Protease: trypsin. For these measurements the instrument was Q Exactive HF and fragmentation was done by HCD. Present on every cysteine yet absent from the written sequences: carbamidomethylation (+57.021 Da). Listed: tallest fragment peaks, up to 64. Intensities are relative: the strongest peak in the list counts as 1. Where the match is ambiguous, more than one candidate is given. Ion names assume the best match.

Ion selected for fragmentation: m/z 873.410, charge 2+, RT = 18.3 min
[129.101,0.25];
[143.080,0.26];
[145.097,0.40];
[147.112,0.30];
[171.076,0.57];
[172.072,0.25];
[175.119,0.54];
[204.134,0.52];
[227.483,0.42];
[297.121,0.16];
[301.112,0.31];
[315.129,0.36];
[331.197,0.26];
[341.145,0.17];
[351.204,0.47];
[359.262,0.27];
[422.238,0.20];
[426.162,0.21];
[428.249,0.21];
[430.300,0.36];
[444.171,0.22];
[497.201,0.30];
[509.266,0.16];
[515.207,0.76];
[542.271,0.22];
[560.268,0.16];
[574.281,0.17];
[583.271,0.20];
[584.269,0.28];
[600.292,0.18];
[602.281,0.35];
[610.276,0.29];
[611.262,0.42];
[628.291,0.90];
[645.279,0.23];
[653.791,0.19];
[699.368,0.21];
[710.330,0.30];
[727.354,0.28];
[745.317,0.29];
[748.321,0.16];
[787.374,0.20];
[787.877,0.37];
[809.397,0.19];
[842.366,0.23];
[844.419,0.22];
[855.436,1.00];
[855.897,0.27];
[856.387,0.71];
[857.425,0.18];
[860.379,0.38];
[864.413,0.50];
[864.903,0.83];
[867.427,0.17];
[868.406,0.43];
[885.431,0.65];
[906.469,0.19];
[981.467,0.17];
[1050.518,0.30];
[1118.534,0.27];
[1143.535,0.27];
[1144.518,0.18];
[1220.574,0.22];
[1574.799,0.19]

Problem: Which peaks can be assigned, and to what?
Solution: y1 +K at 147.112; y2 +G at 204.134; y3 +F at 351.204; y4 +A at 422.238; y5 +S at 509.266; y9 at 868.406; y10 +I at 981.467; y11 +H at 1118.534; y15²⁺ at 809.397; b5 at 628.291; y1-H2O at 129.101; b5-H2O at 610.276; b5-NH3 at 611.262; b6-NH3 at 748.321; b12-H2O²⁺ at 653.791; a5 at 600.292; parent-H2O²⁺ at 864.413; parent-NH3²⁺ at 864.903

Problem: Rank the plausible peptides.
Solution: QFNHTHICAGASAFGK
Estimated probability: 0.99
Lower-ranked matches: none found

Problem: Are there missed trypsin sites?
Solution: None were missed.

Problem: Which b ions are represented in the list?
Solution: b5.